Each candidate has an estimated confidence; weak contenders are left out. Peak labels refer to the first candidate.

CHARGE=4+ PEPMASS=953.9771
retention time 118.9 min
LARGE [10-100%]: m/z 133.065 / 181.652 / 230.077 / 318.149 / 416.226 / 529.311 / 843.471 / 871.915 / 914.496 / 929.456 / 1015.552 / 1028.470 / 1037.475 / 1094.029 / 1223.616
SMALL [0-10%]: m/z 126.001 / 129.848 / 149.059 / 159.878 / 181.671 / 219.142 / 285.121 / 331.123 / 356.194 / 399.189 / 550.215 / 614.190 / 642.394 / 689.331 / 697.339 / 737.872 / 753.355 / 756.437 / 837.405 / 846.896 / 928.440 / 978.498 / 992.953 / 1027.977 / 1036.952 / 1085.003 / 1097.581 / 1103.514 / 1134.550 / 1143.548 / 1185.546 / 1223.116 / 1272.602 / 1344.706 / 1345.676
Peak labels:
416.226 → y4
529.311 → y5
1015.552 → y10
1028.470 → b20-NH3++
843.471 → y8
230.077 → b2
914.496 → y9
1085.003 → b21-NH3++
756.437 → y7
992.953 → b19-NH3++
1134.550 → b22-NH3++
1027.977 → b20-H2O++
331.123 → b3
642.394 → y6
846.896 → b17-NH3++
Possible identities:
* DNTPSGSTVATHELIADYEAIVLADDVTASNILPSGR	90%
PTMs: none
Mass error: +1.1 ppm
Explained intensity: 50%
Protein: Uncharacterized protein Rv1815 (Rv1815, P9WLR9)
Position in protein: 85-121
Order not shown by the fragments: D1-N2, P4-V27, P34-R37

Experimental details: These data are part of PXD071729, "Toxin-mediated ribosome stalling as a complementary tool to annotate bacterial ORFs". The sample was taken from Mycobacterium tuberculosis H37Rv. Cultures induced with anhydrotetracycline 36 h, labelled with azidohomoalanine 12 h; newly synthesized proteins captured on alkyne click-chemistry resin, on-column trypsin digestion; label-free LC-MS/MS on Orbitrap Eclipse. Digested with trypsin. Source instrument: Orbitrap Eclipse.